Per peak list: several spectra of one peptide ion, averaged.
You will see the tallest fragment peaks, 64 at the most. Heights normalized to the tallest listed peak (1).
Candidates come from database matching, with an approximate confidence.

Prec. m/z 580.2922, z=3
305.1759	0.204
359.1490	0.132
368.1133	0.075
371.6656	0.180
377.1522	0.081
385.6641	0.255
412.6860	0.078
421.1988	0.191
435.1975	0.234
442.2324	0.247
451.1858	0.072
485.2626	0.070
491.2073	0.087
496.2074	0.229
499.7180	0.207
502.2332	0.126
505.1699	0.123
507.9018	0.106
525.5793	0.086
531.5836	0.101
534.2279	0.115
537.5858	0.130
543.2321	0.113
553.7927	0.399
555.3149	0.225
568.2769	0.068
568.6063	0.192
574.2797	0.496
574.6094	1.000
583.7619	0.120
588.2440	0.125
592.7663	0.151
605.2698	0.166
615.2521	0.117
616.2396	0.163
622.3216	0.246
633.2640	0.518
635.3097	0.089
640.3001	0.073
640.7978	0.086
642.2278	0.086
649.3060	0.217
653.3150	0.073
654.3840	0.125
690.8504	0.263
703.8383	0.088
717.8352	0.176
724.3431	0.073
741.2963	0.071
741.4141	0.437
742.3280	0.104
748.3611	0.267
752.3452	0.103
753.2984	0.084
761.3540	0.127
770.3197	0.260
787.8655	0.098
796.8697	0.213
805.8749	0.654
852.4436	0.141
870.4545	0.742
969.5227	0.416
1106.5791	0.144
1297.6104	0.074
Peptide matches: {"KDDHHHVESVLHSAK": "high"}
Modified residues: none
Calculated monoisotopic mass: 1737.8547 Da
Explained intensity: 86%
Cleavages seen: 14 of 14
Order taken from the database: none
Assigned peaks: precursor-NH3+++ 574.6094 | y8 870.4545 | y14++ 805.8749 | b5 633.2640 | precursor-H2O+++ 574.2797 | y7 741.4141 | y9 969.5227 | y10++ 553.7927 | y13++ 748.3611 | y12++ 690.8504 | b6 770.3197 | b6++ 385.6641 | y4 442.2324 | y11++ 622.3216 | b7++ 435.1975 | b4 496.2074 | y5 555.3149 | b11++ 649.3060 | b14++ 796.8697 | b8++ 499.7180 | y3 305.1759 | b12++ 717.8352 | a5 605.2698 | b5-NH3 616.2396 | b10++ 592.7663 | y10 1106.5791 | y8-H2O 852.4436 | b3 359.1490 | y14+++ 537.5858 | b13++ 761.3540 | y6 654.3840 | int DDHH 505.1699 | b10-H2O++ 583.7619 | b5-H2O 615.2521 | b9-H2O++ 534.2279 | b9++ 543.2321 | a6 742.3280 | b13-H2O++ 752.3452 | b14-H2O++ 787.8655 | b8-NH3++ 491.2073 | b11-NH3++ 640.7978 | b6-NH3 753.2984 | b6-NH3++ 377.1522 | int DDH 368.1133 | b11 1297.6104 | b11-H2O++ 640.3001 | y9++ 485.2626

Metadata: The sample was taken from Zea mays. MS/MS fragmentation: CID.